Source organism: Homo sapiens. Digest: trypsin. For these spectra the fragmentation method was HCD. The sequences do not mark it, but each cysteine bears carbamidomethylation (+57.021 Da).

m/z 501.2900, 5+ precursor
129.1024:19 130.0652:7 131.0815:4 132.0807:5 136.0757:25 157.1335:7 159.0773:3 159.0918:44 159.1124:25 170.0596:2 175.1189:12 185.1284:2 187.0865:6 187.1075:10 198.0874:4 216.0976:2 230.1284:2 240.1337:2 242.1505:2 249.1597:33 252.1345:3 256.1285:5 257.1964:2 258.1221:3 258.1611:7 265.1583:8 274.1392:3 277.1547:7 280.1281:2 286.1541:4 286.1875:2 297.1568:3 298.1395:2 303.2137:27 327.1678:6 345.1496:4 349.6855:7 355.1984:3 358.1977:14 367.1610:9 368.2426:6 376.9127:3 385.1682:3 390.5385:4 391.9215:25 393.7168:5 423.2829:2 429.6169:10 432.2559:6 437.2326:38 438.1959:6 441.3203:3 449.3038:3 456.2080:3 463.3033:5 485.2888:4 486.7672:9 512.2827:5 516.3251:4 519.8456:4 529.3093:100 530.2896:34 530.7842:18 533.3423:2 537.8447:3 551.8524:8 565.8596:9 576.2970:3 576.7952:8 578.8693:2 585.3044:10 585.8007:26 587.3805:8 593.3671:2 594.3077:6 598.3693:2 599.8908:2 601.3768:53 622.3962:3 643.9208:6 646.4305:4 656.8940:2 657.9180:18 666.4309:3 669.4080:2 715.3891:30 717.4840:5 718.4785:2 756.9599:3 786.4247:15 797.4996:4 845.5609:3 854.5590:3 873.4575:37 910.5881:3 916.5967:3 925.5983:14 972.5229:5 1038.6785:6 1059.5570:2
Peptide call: YIKKLAKWVAIQ(deam)SVSAWPEKR
Chance of being right: 80%
Alternative assignments: YIKKLAKWVAIQSVSAWPEKR at M+1 20%
Taxon: Homo sapiens
Neutral mass: 2501.414 Da
Marked peaks for the first candidate: 131.0815 = internal SA-CO, 136.0757 = Y immonium, 157.1335 = internal LA-CO, 159.0773 = internal SA, 159.0918 = W immonium, 159.1124 = internal SV-CO, 175.1189 = y1, 185.1284 = internal LA, 187.1075 = internal SV, 230.1284 = internal AW-CO, 249.1597 = a2, 256.1285 = internal SVS-H2O, 257.1964 = internal KK, 258.1221 = internal AW, 258.1611 = internal WV-CO, 265.1583 = y4^2, 274.1392 = internal SVS, 277.1547 = b2, 286.1541 = internal WV, 286.1875 = y2-NH3, 303.2137 = y2, 349.6855 = y5-NH3^2, 355.1984 = internal PEK, 358.1977 = y5^2, 393.7168 = y6^2, 423.2829 = b7^2, 432.2559 = y3, 437.2326 = y7^2, 441.3203 = internal KKLA, 485.2888 = internal AKWV, 486.7672 = y8^2, 512.2827 = y4-NH3, 516.3251 = b8^2, 529.3093 = y4, 533.3423 = b4, 565.8596 = b9^2, 585.8007 = y10-H2O^2, 601.3768 = b10^2, 646.4305 = b5, 657.9180 = b11^2, 715.3891 = y5, 786.4247 = y6, 845.5609 = b7, 873.4575 = y7, 972.5229 = y8, 1059.5570 = y9